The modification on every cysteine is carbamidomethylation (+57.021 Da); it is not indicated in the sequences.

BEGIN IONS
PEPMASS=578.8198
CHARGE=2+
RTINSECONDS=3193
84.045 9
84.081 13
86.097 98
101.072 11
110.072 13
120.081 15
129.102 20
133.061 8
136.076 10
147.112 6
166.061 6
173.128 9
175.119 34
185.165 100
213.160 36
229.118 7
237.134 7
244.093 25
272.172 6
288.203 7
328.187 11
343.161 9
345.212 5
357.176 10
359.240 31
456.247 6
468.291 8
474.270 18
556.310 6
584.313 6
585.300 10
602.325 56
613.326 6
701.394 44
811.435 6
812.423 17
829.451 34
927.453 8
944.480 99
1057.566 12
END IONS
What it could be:
#1 VLDQVQDALR | 0.99
Mods: none; Chemical formula: C49H85N15O17; Mass error: +0.2 ppm; Explained intensity: 83%; Protein's organism: Dreissena polymorpha; Precursor neutral mass: 1155.625 Da
Ion assignments: y(1) +R at 175.12 | y(2) +L at 288.20 | y(3) +A at 359.24 | y(4) +D at 474.27 | y(5) +Q at 602.33 | y(6) +V at 701.39 | y(7) +Q at 829.45 | y(8) +D at 944.48 | y(9) +L at 1057.57 | b(2) +VL at 213.16 | b(3) +D at 328.19 | b(4) +Q at 456.25 | y(5)-18 at 584.31 | y(5)-17 at 585.30 | y(7)-18 at 811.44 | y(7)-17 at 812.42 | y(8)-17 at 927.45 | a(2) at 185.17 | internal LD at 229.12 | internal DQ at 244.09 | internal DQV at 343.16 | internal LDQ at 357.18 | imm(Q-17) at 84.05 | imm(L/I) at 86.10 | imm(Q) at 101.07

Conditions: Sample source (organism): Dreissena polymorpha. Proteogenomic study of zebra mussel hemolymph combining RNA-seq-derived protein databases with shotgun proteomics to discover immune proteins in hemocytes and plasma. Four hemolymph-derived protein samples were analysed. The protease used was trypsin. MS instrument: Q Exactive.